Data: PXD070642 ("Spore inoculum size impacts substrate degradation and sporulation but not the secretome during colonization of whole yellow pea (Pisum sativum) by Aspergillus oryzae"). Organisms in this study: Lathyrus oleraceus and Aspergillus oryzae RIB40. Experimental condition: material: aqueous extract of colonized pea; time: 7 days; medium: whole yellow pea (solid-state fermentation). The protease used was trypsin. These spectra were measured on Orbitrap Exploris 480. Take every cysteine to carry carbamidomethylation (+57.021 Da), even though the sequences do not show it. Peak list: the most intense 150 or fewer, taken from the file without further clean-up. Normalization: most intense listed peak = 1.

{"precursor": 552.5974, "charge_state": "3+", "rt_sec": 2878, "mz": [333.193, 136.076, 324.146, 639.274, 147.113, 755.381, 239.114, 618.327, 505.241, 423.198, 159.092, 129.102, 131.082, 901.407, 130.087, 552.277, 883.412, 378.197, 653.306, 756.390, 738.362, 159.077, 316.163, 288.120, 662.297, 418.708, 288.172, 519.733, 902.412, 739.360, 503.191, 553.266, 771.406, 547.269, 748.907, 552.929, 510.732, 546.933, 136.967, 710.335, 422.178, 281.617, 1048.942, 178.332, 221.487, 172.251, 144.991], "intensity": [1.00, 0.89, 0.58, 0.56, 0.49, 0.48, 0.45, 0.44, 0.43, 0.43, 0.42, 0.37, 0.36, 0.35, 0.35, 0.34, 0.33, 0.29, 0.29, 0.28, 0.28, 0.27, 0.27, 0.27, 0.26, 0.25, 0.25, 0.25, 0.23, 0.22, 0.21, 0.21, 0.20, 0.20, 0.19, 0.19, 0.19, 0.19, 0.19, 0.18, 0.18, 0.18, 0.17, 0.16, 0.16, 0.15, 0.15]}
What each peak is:
ion	m/z
y(1)-18	129.102
y(1)-17	130.087
internal TG-28	131.082
Y immonium	136.076
y(1)	147.113
internal TG	159.077
W immonium	159.092
b(2)	239.114
internal TGE	288.120
y(2)-17	316.163
y(2)	333.193
y(6)^2	378.197
internal HIGD	423.198
y(4)	505.241
b(9)-18^2	510.732
b(9)^2	519.733
y(5)	618.327
b(6)	639.274
b(12)-18^2	653.306
b(12)^2	662.297
y(6)-17	738.362
y(6)-17 13C	739.360
y(6)	755.381
y(6) 13C	756.390
b(8)	901.407
b(8) 13C	902.412
Best match: HTGEVDVYHIGDWK
Probability: 0.99
Mods: none | Chemical formula: C75H106N20O23 | Theoretical neutral mass: 1654.7740 Da | Mass error: -2.2 ppm | Bond coverage: 7 of 13 | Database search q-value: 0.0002 | Protein: DNA, SC011 (AO090011000198, Q2U128) | Position in protein: 614-627 | Precursor neutral mass: 1654.770 Da | Order not fixed by the main ion series: H1-T2, G3-D6, V7-Y8, G11-D12